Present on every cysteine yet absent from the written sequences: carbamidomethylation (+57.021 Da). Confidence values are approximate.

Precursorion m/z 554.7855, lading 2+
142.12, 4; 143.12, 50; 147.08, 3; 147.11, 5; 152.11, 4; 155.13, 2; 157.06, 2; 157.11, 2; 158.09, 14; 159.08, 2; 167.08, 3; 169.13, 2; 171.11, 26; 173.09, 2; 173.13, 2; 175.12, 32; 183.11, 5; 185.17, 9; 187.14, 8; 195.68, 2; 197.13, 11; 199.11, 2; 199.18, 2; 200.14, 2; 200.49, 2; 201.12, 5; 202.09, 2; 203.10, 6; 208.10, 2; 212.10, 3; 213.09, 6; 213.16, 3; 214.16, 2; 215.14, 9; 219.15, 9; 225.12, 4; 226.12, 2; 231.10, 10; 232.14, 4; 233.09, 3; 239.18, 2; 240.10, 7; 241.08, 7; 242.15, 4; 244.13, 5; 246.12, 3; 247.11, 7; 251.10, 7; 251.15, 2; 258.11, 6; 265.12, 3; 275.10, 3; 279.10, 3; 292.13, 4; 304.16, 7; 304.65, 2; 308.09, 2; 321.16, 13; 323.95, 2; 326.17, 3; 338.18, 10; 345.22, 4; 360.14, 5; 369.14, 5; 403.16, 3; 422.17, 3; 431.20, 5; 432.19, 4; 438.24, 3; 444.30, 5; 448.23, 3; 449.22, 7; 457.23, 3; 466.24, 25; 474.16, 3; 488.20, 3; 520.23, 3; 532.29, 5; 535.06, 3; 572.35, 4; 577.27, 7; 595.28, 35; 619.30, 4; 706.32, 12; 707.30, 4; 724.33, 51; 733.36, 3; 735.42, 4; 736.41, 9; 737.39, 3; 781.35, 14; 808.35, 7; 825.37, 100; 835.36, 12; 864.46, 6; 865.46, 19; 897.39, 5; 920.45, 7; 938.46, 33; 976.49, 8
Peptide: GLLTEEQYR (0.99)
PTMs: none | Molecular formula: C48H77N13O17 | Theoretical neutral mass: 1107.5560 Da | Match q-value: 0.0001 | Precursor neutral mass: 1107.556 Da | Order taken from the database: G1-L2
Matched peaks:
| m/z | ion |
|---|---|
| 175.12 | y1 |
| 338.18 | y2 |
| 466.24 | y3 |
| 595.28 | y4 |
| 724.33 | y5 |
| 825.37 | y6 |
| 938.46 | y7 |
| 171.11 | b2 |
| 157.11 | y1-H2O |
| 158.09 | y1-NH3 |
| 321.16 | y2-NH3 |
| 448.23 | y3-H2O |
| 449.22 | y3-NH3 |
| 577.27 | y4-H2O |
| 706.32 | y5-H2O |
| 707.30 | y5-NH3 |
| 808.35 | y6-NH3 |
| 920.45 | y7-H2O |
| 143.12 | a2 |
| 187.14 | internal-LT-CO |
| 197.13 | internal-LT-H2O |
| 203.10 | internal-TE-CO |
| 213.09 | internal-TE-H2O |
| 215.14 | internal-LT |
| 231.10 | internal-TE |
| 240.10 | internal-EQ-H2O |
| 258.11 | internal-EQ |
| 292.13 | internal-QY |
| 360.14 | internal-TEE |
| 488.20 | internal-TEEQ |

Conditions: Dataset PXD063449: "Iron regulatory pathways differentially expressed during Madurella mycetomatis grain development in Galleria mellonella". Organism(s): Madurella mycetomatis. The sample: strain: MM55; material: mycelia; treatment: iron limitation; time: 7 days; medium: iron-deplete yeast nitrogen base with glucose and glutamine, pH 6.5; extract: SDS lysate, FASP tryptic digest. Enzymatic digestion was performed using trypsin. Peptides were fragmented with HCD and the spectra were recorded on Q Exactive.